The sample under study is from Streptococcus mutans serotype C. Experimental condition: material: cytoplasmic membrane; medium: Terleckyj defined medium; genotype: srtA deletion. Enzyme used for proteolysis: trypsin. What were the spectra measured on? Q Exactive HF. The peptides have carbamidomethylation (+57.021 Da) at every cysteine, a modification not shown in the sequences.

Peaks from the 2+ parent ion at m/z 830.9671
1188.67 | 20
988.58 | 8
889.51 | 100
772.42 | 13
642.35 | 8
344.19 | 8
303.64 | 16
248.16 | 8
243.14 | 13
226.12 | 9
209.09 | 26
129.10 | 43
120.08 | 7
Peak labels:
  248.16 y2
  889.51 y8
  988.58 y9
  243.14 b2
  344.19 b3
  772.42 b7
  129.10 y1-H2O
  226.12 b2-NH3
  120.08 imm(F)
Assignment: NKTESLVPFGLNITK (0.90)
Modifications: none
Molecular formula: C75H125N19O23
Error: +0.0 ppm
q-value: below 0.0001
Residues whose order the peaks leave open: N1-K2, E4-L6, P8-I13, T14-K15